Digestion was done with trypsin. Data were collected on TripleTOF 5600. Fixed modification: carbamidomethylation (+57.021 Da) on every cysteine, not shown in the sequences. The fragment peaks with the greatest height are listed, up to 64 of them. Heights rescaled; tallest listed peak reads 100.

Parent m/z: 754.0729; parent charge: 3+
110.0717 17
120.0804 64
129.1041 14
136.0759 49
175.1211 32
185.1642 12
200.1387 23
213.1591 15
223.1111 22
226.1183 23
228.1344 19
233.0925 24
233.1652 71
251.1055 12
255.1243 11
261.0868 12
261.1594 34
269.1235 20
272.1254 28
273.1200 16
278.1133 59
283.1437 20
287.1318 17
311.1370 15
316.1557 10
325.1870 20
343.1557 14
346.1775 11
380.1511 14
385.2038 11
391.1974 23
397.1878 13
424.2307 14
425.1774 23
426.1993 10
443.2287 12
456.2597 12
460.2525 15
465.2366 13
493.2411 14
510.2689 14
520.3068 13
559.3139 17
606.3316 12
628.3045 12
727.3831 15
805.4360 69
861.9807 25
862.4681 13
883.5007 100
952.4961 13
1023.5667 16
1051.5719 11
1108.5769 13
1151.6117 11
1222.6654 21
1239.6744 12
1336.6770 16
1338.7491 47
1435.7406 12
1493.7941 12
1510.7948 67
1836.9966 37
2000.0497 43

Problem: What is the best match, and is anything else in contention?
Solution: LFYNLVGDVAERPGAVVGLDR
Match confidence: near certain

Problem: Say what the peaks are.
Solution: F immonium 120.0804, Y immonium 136.0759, y1 175.1211, internal LV-CO 185.1642, internal NL-CO 200.1387, internal LV 213.1591, internal PGA 226.1183, internal NL 228.1344, a2 233.1652, b2 261.1594, internal VGD 272.1254, y2-NH3 273.1200, internal YN 278.1133, internal FY-CO 283.1437, internal FY 311.1370, internal PGAV 325.1870, internal YNL 391.1974, y4-NH3 443.2287, internal VAER 456.2597, y4 460.2525, y10++ 520.3068, y5 559.3139, y14++ 727.3831, y16++ 805.4360, y17++ 861.9807, y9 883.5007, y11-NH3 1151.6117, y12-NH3 1222.6654, y12 1239.6744, y13 1338.7491, y15 1510.7948, y18 1836.9966, y19 2000.0497

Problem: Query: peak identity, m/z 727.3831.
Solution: Peak at m/z 727.3831, assigned y14++: the last 14 residues (DVAERPGAVVGLDR), charge 2+.

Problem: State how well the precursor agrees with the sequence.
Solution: That is an error of -1.9 ppm, since the calculated m/z is 754.0743.

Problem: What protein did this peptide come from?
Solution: Calaxin (CLXN, G1SLY9), residues 31 to 51.

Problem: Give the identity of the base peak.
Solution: The peak at m/z 883.5007 belongs to y9, i.e. the last 9 residues (PGAVVGLDR), charge 1+.